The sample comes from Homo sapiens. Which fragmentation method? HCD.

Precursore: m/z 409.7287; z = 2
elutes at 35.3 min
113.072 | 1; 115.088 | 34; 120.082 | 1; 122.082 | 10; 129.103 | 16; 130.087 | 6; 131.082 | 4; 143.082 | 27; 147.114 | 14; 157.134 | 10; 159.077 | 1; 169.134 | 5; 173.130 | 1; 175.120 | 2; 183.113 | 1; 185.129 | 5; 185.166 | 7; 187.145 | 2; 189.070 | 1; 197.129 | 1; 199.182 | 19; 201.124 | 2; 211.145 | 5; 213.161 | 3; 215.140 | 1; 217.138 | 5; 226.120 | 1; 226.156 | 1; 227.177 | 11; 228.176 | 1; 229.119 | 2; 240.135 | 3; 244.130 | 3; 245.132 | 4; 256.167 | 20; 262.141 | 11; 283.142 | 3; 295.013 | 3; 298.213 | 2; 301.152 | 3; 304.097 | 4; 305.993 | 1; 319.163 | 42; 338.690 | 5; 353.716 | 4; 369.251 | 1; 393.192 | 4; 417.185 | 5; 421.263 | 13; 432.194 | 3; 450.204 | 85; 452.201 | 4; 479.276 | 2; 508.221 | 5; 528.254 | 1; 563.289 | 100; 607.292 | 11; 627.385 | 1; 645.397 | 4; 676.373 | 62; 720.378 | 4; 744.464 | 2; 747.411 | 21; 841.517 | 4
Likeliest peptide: AAILMGDK [99%]
Theoretical neutral mass: 817.4368 Da
Matched intensity: 81%
Backbone bonds with an ion: 7 of 7
Neutral mass: 817.443 Da
Interpreted peaks:
113.072 | 1 [?]; 115.088 | 34 [a2]; 120.082 | 1 [?]; 122.082 | 10 [?]; 129.103 | 16 [y1-H2O]; 130.087 | 6 [y1-NH3]; 131.082 | 4 [?]; 143.082 | 27 [b2]; 147.114 | 14 [y1]; 157.134 | 10 [internal AI-CO]; 159.077 | 1 [?]; 169.134 | 5 [?]; 173.130 | 1 [?]; 175.120 | 2 [?]; 183.113 | 1 [?]; 185.129 | 5 [internal AI]; 185.166 | 7 [?]; 187.145 | 2 [?]; 189.070 | 1 [internal MG]; 197.129 | 1 [?]; 199.182 | 19 [internal IL-CO]; 201.124 | 2 [?]; 211.145 | 5 [?]; 213.161 | 3 [?]; 215.140 | 1 [?]; 217.138 | 5 [internal LM-CO]; 226.120 | 1 [?]; 226.156 | 1 [?]; 227.177 | 11 [internal IL]; 228.176 | 1 [?]; 229.119 | 2 [?]; 240.135 | 3 [?]; 244.130 | 3 [y2-H2O]; 245.132 | 4 [internal LM]; 256.167 | 20 [b3]; 262.141 | 11 [y2]; 283.142 | 3 [?]; 295.013 | 3 [?]; 298.213 | 2 [internal AIL]; 301.152 | 3 [y3-H2O]; 304.097 | 4 [internal MGD]; 305.993 | 1 [?]; 319.163 | 42 [y3]; 338.690 | 5 [y6^2]; 353.716 | 4 [?]; 369.251 | 1 [b4]; 393.192 | 4 [?]; 417.185 | 5 [internal LMGD]; 421.263 | 13 [?]; 432.194 | 3 [y4-H2O]; 450.204 | 85 [y4]; 452.201 | 4 [?]; 479.276 | 2 [?]; 508.221 | 5 [?]; 528.254 | 1 [?]; 563.289 | 100 [y5]; 607.292 | 11 [?]; 627.385 | 1 [?]; 645.397 | 4 [?]; 676.373 | 62 [y6]; 720.378 | 4 [?]; 744.464 | 2 [?]; 747.411 | 21 [y7]; 841.517 | 4 [?]